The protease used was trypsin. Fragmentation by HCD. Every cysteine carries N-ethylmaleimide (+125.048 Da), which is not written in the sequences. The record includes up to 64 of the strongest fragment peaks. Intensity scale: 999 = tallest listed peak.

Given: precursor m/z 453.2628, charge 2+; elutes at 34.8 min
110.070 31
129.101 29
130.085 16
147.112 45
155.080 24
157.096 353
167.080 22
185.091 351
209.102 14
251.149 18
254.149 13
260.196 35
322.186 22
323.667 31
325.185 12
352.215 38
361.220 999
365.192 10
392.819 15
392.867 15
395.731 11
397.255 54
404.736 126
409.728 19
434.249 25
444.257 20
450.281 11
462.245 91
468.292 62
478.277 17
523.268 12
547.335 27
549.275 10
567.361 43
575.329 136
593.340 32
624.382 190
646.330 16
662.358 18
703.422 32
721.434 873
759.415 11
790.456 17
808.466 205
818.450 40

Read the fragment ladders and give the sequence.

The precursor at m/z 453.2628 with charge 2+ has a neutral mass of 904.511 Da.

y ions, from the C-terminus, starting at water plus a proton (19.018):
y1 147.112: +128.094 = K
y2 260.196: +113.084 = L/I
y3 397.255: +137.059 = H
y4 468.292: +71.037 = A
y5 567.361: +99.069 = V
y6 624.382: +57.021 = G
y7 721.434: +97.052 = P
y8 808.466: +87.032 = S
End of the y ladder to MH+: 97.05 = P

b series (read from the N-terminus; start 1.007, a proton):
b2 185.091: +184.084 = possibly P + S
b? 646.330: +461.239 = residues left unassigned
b? 759.415: +113.085 = L/I
The gap from the last b ion to the whole peptide (MH+, less water) is 128.09, which corresponds to K

The peptide PSPGVAHLK is the match, with a theoretical mass of 904.513 Da. The mass differences alone cannot distinguish L from I.

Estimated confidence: very strong, 99%
Assignments: [(361.220, "y7++"), (721.434, "y7"), (157.096, "a2"), (185.091, "b2"), (808.466, "y8"), (624.382, "y6"), (575.329, "internal-PGVAHL"), (404.736, "y8++"), (462.245, "internal-PGVAH"), (468.292, "y4"), (397.255, "y3"), (147.112, "y1"), (567.361, "y5"), (260.196, "y2"), (110.070, "H immonium"), (323.667, "b7++"), (129.101, "y1-H2O"), (155.080, "internal-PG"), (322.186, "internal-AHL"), (167.080, "b2-H2O"), (444.257, "precursor-H2O++"), (251.149, "internal-HL"), (790.456, "y8-H2O"), (130.085, "y1-NH3"), (646.330, "b7"), (209.102, "internal-AH"), (254.149, "a3"), (325.185, "internal-PGVA"), (395.731, "y8-H2O++"), (450.281, "y4-H2O"), (759.415, "b8"), (365.192, "internal-GVAH")]